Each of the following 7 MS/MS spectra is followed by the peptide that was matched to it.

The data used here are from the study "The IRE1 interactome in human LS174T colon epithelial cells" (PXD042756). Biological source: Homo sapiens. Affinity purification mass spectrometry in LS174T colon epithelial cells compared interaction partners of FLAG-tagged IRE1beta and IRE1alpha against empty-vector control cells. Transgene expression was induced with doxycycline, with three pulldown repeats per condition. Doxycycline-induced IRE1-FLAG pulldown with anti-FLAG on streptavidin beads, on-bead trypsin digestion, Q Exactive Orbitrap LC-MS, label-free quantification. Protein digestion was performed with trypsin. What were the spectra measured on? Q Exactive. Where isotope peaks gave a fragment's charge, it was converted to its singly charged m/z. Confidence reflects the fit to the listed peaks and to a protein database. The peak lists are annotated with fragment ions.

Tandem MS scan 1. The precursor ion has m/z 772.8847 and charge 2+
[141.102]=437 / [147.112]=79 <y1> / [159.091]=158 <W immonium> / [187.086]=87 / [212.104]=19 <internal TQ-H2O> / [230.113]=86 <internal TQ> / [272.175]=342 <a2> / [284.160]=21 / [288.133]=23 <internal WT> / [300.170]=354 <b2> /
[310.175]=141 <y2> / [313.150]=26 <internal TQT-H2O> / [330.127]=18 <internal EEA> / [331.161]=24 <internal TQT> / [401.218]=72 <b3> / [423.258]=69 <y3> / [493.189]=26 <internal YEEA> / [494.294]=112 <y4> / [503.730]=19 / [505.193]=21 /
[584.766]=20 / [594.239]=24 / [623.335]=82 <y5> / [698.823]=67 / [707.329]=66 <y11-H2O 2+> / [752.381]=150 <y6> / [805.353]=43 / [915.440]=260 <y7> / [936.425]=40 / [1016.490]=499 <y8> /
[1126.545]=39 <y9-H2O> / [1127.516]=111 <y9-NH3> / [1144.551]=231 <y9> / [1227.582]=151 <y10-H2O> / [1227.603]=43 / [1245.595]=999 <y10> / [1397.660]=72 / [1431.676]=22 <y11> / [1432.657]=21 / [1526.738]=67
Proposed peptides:
1. IWTQTYEEALYK: 0.99

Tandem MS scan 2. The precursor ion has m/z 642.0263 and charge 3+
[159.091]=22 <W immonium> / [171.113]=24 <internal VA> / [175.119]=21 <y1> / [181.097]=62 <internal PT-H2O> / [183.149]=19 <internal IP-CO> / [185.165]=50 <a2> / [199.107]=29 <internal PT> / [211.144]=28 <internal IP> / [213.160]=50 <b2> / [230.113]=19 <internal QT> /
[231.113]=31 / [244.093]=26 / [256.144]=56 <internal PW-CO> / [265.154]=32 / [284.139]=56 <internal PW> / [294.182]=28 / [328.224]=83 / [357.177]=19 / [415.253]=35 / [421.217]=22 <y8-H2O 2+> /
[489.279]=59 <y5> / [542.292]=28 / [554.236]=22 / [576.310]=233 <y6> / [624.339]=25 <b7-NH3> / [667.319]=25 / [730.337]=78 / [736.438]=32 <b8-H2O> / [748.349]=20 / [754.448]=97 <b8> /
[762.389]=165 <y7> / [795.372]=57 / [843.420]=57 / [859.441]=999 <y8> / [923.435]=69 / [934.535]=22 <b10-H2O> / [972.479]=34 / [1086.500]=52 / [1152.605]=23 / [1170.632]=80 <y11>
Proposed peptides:
1. IVAQTAGIPTLPWSGSGLR: 0.90

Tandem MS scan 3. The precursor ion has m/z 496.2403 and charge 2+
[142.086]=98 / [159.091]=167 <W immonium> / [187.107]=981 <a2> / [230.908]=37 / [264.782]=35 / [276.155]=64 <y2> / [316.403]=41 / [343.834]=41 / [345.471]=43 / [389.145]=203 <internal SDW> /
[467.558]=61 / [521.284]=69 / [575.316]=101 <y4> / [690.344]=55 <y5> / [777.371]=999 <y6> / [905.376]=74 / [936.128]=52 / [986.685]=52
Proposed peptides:
1. DVSDWLEK: 0.99

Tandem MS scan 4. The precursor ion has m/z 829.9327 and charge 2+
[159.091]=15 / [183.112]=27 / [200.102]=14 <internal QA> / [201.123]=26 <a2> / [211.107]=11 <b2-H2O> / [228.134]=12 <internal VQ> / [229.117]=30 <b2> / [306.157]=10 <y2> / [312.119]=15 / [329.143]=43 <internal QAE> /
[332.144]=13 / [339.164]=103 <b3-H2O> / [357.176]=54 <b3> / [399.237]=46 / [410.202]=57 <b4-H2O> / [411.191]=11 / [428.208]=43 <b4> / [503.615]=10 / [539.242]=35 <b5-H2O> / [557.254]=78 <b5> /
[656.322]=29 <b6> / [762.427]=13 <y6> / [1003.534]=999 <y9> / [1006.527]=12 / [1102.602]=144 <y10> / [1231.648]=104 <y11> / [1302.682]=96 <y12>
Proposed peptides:
1. Q(deam)VQAEVPGSPIFVMR: 0.90
2. QVQ(deam)AEVPGSPIFVMR: 0.10
The fragments leave the site open.

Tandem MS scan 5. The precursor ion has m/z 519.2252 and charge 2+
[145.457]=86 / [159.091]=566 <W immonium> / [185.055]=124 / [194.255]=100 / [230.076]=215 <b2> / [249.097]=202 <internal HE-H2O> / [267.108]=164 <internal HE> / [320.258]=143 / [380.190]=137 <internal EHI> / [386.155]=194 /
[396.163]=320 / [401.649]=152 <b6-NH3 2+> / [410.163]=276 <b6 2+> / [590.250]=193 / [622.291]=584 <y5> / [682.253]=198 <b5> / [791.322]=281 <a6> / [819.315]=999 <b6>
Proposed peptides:
1. DNWHEHIS: 0.98

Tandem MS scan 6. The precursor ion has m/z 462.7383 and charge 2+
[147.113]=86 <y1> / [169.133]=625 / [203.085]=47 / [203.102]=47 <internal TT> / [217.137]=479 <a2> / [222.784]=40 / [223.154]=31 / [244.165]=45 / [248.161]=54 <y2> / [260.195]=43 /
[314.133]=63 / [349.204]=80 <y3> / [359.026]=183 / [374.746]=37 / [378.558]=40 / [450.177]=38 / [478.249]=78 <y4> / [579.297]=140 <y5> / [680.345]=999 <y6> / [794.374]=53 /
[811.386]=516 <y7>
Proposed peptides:
1. IMTTETTK: 0.99

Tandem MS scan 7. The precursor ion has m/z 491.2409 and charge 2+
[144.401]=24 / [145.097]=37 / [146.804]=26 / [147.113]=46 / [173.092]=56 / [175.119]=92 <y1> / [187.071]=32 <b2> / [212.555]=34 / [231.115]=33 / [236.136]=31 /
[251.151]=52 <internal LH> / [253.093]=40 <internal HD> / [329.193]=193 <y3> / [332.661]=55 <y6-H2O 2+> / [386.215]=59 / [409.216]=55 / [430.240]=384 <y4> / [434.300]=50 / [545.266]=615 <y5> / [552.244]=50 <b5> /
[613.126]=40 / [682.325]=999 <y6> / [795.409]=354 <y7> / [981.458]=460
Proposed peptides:
1. ADLHDTPGR: 0.99